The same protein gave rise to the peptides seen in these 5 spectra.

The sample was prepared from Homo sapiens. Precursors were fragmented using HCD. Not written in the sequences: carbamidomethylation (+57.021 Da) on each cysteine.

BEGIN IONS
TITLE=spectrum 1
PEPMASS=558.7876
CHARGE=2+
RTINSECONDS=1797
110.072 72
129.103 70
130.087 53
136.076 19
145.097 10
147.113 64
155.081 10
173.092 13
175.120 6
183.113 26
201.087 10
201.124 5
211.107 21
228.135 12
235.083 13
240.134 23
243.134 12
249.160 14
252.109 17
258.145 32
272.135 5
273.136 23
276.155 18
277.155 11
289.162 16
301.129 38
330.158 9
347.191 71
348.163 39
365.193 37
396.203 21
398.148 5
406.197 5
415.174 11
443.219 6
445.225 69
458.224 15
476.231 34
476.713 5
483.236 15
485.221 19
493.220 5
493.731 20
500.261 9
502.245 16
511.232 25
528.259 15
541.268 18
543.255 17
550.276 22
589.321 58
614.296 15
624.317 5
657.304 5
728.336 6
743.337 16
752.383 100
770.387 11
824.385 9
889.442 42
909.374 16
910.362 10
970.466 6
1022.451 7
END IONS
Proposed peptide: LNHYLEAEK (very high)
Fragment matches: [(110.07, "immonium H"), (129.10, "y(1)-18"), (130.09, "y(1)-17"), (136.08, "immonium Y"), (147.11, "y(1)"), (173.09, "EA-28 internal"), (201.09, "EA internal"), (211.11, "b(2)-17"), (228.14, "b(2)"), (243.13, "LE internal"), (249.16, "YL-28 internal"), (252.11, "NH internal"), (258.15, "y(2)-18"), (273.14, "HY-28 internal"), (276.16, "y(2)"), (277.16, "YL internal"), (301.13, "HY internal"), (347.19, "y(3)"), (348.16, "b(3)-17"), (365.19, "b(3)"), (406.20, "YLE internal"), (415.17, "NHY internal"), (445.23, "y(7)^2"), (458.22, "y(4)-18"), (476.23, "y(4)"), (493.73, "y(8)-17^2"), (500.26, "a(4)"), (502.25, "y(8)^2"), (511.23, "b(4)-17"), (528.26, "b(4)"), (543.26, "HYLE internal"), (550.28, "parent-17^2"), (589.32, "y(5)"), (624.32, "b(5)-17"), (752.38, "y(6)"), (770.39, "b(6)"), (824.39, "b(7)-17"), (889.44, "y(7)"), (970.47, "b(8)")]

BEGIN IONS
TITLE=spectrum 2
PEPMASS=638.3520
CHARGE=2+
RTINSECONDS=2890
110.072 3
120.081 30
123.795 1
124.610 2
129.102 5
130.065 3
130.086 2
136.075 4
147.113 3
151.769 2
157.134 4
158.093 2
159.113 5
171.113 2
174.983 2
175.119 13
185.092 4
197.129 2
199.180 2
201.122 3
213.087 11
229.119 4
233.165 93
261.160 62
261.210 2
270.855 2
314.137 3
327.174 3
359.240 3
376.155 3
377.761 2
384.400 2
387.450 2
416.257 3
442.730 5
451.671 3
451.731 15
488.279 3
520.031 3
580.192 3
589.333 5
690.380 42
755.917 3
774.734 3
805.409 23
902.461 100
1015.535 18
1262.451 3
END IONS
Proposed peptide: FILPDTTEALR (very high)
Fragment matches: [(120.08, "immonium F"), (158.09, "y(1)-17"), (175.12, "y(1)"), (185.09, "PD-28 internal"), (213.09, "PD internal"), (233.17, "a(2)"), (261.16, "b(2)"), (314.14, "PDT internal"), (359.24, "y(3)"), (442.73, "y(8)-18^2"), (451.73, "y(8)^2"), (488.28, "y(4)"), (589.33, "y(5)"), (690.38, "y(6)"), (805.41, "y(7)"), (902.46, "y(8)"), (1015.54, "y(9)")]

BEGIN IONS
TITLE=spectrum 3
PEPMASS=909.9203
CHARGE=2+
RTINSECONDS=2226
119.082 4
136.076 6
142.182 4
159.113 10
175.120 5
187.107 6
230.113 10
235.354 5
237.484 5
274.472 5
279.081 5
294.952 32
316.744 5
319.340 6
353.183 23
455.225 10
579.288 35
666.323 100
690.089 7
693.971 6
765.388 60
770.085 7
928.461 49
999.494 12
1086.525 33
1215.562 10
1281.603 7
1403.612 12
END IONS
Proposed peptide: SVTQGMESAYVSPSGYR (very high)
Fragment matches: [(136.08, "immonium Y"), (159.11, "a(2)"), (175.12, "y(1)"), (187.11, "b(2)"), (230.11, "TQ internal"), (455.23, "b(5)-18"), (579.29, "y(5)"), (666.32, "y(6)"), (765.39, "y(7)"), (928.46, "y(8)"), (999.49, "y(9)"), (1086.53, "y(10)"), (1215.56, "y(11)"), (1403.61, "y(13)")]

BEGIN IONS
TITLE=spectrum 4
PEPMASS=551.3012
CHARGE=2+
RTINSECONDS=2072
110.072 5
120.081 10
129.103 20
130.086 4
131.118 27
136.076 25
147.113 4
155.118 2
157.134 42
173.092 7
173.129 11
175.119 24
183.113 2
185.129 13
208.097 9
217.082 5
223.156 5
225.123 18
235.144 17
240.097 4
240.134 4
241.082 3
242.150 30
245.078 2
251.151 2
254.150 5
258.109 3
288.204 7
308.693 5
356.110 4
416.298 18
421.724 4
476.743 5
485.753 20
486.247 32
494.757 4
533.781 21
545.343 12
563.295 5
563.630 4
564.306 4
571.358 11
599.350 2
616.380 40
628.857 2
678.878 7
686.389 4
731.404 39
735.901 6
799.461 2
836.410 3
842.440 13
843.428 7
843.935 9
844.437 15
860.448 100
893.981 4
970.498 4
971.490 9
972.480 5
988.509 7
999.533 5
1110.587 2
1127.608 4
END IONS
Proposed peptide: LQEDAEKLR (very high)
Fragment matches: [(175.12, "y(1)"), (217.08, "ED-28 internal"), (225.12, "b(2)-17"), (240.10, "QE-18 internal"), (242.15, "b(2)"), (245.08, "ED internal"), (258.11, "QE internal"), (288.20, "y(2)"), (308.69, "y(5)^2"), (416.30, "y(3)"), (421.72, "y(7)-18^2"), (485.75, "y(8)-18^2"), (486.25, "y(8)-17^2"), (494.76, "y(8)^2"), (545.34, "y(4)"), (599.35, "y(5)-17"), (616.38, "y(5)"), (731.40, "y(6)"), (842.44, "y(7)-18"), (843.43, "y(7)-17"), (860.45, "y(7)"), (970.50, "y(8)-18"), (988.51, "y(8)")]

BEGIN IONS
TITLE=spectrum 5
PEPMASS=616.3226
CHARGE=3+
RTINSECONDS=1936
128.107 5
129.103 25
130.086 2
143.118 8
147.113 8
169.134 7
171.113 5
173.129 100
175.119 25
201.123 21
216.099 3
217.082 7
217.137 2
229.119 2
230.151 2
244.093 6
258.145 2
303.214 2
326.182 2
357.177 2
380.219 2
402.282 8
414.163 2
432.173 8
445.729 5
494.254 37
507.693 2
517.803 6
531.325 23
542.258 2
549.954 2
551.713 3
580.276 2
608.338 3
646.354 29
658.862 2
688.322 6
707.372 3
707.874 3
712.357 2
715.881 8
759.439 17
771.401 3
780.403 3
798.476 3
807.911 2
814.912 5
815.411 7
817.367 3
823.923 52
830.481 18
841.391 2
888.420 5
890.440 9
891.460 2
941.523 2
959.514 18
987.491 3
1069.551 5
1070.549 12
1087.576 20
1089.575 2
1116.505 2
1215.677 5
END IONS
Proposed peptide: TVSENTKQEAIDEVKR (very high)
Fragment matches: [(173.13, "a(2)"), (175.12, "y(1)"), (201.12, "b(2)"), (216.10, "NT internal"), (217.08, "SE internal"), (229.12, "ID internal"), (230.15, "TK internal"), (244.09, "EN internal"), (303.21, "y(2)"), (380.22, "y(6)^2"), (402.28, "y(3)"), (432.17, "SENT internal"), (531.33, "y(4)"), (608.34, "y(10)^2"), (646.35, "y(5)"), (658.86, "y(11)^2"), (707.37, "y(12)-17^2"), (707.87, "y(12)-17^2+i"), (715.88, "y(12)^2"), (759.44, "y(6)"), (771.40, "y(13)-18^2"), (780.40, "y(13)^2"), (814.91, "y(14)-18^2"), (815.41, "y(14)-17^2"), (823.92, "y(14)^2"), (830.48, "y(7)"), (959.51, "y(8)"), (1069.55, "y(9)-18"), (1070.55, "y(9)-17"), (1087.58, "y(9)"), (1215.68, "y(10)")]

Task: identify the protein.
Rab GTPase-binding effector protein 1 (RABEP1, Q15276).

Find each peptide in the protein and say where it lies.
TVSENTKQEAIDEVKR (93-108), LNHYLEAEK (220-228), LQEDAEKLR (248-256), SVTQGMESAYVSPSGYR (492-508), FILPDTTEALR (668-678).

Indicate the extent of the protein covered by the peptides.
Out of 862 residues, 62; that is 7%.